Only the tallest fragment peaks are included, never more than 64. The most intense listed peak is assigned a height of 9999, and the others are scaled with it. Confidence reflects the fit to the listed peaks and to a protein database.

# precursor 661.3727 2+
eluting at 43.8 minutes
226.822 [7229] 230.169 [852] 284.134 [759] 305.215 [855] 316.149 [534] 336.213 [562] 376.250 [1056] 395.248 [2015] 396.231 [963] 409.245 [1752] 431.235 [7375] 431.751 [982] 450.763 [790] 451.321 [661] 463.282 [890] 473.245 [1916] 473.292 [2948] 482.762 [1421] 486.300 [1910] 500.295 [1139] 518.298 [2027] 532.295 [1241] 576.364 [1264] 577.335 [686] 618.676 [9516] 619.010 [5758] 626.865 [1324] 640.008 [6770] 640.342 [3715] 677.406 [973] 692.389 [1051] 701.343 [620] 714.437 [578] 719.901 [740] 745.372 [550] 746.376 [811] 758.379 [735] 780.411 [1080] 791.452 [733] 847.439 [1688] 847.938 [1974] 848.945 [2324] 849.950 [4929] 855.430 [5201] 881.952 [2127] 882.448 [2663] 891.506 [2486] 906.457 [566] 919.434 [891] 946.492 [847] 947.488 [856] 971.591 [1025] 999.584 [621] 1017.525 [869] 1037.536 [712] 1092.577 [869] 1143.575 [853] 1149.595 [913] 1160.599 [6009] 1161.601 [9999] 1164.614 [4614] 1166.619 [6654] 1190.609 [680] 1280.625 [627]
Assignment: [TMTpro]-ASITVDAQGR, 0.90
Modified residues: a TMTpro tag on the N-terminus
Elemental formula: C49[13C]7H97N15[15N]2O19
Calculated mass: 1320.7322 Da
Error: -1.0 ppm
Explained intensity: 13%
Bond coverage: 5 of 9
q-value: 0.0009
Order not fixed by the main ion series: V5-D6, A7-R10
Ions assigned: 431.235 -> y4, 746.376 -> y7, 946.492 -> y9, 376.250 -> b1, 463.282 -> b2, 576.364 -> b3, 677.406 -> b4, 891.506 -> b6, 305.215 -> intact tag, 947.488 -> y9 isotope

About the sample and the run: The origin of the sample is Bdellovibrio bacteriovorus HD100. Sample conditions: strain: HD100 and K-12 MG1655; material: cell pellet; genotype: wild type; medium: Ca/HEPES buffer. Proteins were cut into peptides with trypsin. Instrument: Orbitrap Fusion Lumos.